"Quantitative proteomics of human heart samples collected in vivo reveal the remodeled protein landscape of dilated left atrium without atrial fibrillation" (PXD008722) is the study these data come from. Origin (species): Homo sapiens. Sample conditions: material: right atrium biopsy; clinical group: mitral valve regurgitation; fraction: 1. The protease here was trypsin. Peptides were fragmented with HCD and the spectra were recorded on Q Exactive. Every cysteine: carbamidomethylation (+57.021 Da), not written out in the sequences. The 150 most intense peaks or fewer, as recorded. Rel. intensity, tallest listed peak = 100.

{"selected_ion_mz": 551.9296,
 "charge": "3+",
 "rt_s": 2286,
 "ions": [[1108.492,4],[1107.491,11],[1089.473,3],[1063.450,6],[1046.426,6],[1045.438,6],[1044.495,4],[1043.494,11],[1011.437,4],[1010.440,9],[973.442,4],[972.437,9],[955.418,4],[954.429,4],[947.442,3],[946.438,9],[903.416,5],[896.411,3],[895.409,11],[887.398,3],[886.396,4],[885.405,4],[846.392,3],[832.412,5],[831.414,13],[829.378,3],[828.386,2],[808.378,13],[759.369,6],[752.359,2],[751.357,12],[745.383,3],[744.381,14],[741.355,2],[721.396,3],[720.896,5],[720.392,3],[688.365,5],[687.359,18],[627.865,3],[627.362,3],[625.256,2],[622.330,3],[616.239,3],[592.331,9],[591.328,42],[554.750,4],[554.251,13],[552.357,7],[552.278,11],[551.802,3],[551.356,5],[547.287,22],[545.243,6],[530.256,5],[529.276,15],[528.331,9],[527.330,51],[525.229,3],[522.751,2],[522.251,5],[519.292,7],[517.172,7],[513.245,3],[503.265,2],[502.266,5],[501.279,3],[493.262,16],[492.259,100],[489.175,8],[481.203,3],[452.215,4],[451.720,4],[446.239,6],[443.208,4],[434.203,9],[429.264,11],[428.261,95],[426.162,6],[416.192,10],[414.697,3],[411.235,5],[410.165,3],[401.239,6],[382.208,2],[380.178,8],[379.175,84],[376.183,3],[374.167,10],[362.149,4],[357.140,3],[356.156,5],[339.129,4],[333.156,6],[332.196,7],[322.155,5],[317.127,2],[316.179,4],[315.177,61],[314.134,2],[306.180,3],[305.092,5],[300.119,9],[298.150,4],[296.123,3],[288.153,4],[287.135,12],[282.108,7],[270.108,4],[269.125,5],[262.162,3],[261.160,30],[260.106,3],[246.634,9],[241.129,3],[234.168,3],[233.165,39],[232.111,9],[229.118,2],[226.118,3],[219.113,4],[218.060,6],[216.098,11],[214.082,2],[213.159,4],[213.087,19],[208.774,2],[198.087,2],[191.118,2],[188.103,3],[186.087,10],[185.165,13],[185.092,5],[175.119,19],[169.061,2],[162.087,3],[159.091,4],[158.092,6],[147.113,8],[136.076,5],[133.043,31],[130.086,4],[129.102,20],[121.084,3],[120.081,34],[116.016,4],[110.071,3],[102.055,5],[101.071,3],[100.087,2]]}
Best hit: IFANTPDSGCVLGM(+15.99)R - 0.99
PTMs: oxidation on M14 | Mass error: +1.2 ppm | Intensity explained: 82% | Bond coverage: 13 of 14 | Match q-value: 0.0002 | Organism: Homo sapiens | Observed mass: 1652.767 Da | Order not fixed by the main ion series: I1-F2
Peak labels: 175.119 y1, 322.155 y2, 379.175 y3, 492.259 y4, 246.634 y4^2, 591.328 y5, 751.357 y6, 376.183 y6^2, 808.378 y7, 895.409 y8, 1010.440 y9, 1107.491 y10, 554.251 y10^2, 261.160 b2, 332.196 b3, 446.239 b4, 547.287 b5, 759.369 b7, 846.392 b8, 903.416 b9, 1063.450 b10, 158.092 y1-NH3, 315.177 y3-CH4SO, 362.149 y3-NH3, 428.261 y4-CH4SO, 527.330 y5-CH4SO, 687.359 y6-CH4SO, 744.381 y7-CH4SO, 831.414 y8-CH4SO, 946.438 y9-CH4SO, 1043.494 y10-CH4SO, 1089.473 y10-H2O, 522.251 y10-CH4SO^2, 545.243 y10-H2O^2, 529.276 b5-H2O, 530.256 b5-NH3, 741.355 b7-H2O, 828.386 b8-H2O, 829.378 b8-NH3, 885.405 b9-H2O, 886.396 b9-NH3, 1045.438 b10-H2O, 1046.426 b10-NH3, 233.165 a2, 519.292 a5, 185.092 int(PD-CO), 185.165 int(VL-CO), 186.087 int(AN), 188.103 int(NT-CO), 191.118 int(FA-CO), 198.087 int(NT-H2O), 213.087 int(PD), 213.159 int(VL), 216.098 int(NT), 218.060 int(GC), 219.113 int(FA), 232.111 int(CV-CO), 260.106 int(CV), 269.125 int(ANT-H2O), 282.108 int(PDS-H2O), 287.135 int(ANT), 296.123 int(TPD-H2O), 300.119 int(PDS), 305.092 int(SGC), 314.134 int(TPD), 317.127 int(GCV), 333.156 int(FAN), 357.140 int(PDSG), 434.203 int(FANT), 517.172 int(PDSGC), 616.239 int(PDSGCV), 120.081 imm. F, 133.043 imm. C(cam), 121.084 imm. F M+1, 234.168 a2 M+1, 262.162 b2 M+1, 316.179 y3-CH4SO M+1, 380.178 y3 M+1, 429.264 y4-CH4SO M+1, 493.262 y4 M+1, 522.751 y10-CH4SO^2 M+1, 528.331 y5-CH4SO M+1, 554.750 y10^2 M+1, 592.331 y5 M+1, 688.365 y6-CH4SO M+1, 745.383 y7-CH4SO M+1, 752.359 y6 M+1, 832.412 y8-CH4SO M+1, 887.398 b9-NH3 M+1, 896.411 y8 M+1, 947.442 y9-CH4SO M+1, 1011.437 y9 M+1, 1044.495 y10-CH4SO M+1, 1108.492 y10 M+1